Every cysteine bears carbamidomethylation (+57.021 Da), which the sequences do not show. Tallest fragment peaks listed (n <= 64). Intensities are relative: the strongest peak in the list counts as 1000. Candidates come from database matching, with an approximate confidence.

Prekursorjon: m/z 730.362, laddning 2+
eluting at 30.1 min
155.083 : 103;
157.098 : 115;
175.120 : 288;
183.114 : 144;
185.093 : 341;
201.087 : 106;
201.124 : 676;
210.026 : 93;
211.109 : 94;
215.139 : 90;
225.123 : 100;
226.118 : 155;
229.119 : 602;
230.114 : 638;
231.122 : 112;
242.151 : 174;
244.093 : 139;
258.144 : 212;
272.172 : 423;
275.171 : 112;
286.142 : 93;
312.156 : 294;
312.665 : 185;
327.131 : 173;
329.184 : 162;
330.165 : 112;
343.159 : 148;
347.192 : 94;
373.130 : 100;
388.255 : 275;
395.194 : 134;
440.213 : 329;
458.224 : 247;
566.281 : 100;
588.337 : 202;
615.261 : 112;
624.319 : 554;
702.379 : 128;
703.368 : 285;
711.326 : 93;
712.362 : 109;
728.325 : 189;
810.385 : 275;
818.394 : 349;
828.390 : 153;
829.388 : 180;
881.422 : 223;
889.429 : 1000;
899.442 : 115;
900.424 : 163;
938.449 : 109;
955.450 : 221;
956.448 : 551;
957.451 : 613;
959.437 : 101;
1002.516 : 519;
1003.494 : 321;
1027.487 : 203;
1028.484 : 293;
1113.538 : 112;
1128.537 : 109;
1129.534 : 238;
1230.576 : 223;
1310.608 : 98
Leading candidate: LDTQIADDAELQK
Probability correct: 90%
Explained intensity: 36%
Bond coverage: 9 of 12
Protein match: InaD-like protein (PATJ, Q8NI35)
Position in protein: 546-558
Observed mass: 1458.709 Da
Stretches of unproven order: L1-D2, A9-E10, Q12-K13
Peak identities: 201.12 is a2, 211.11 is b2-H2O, 229.12 is b2, 258.14 is y2-NH3, 275.17 is y2, 312.16 is b3-H2O, 330.17 is b3, 388.26 is y3, 440.21 is b4-H2O, 458.22 is b4, 588.34 is y5, 703.37 is y6, 818.39 is y7, 889.43 is y8, 1002.52 is y9, 1113.54 is y10-NH3

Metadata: Sampled organism(s): Homo sapiens. Sample details: strain: HEK293T; material: cells; genotype: overexpression of GFP-USF2; treatment: GFP-Trap pull-down (bait GFP-USF2); extract: GFP-Trap eluate. The protease here was trypsin. Mass spectrometer: Orbitrap Exploris 240. Fragmentation method: HCD.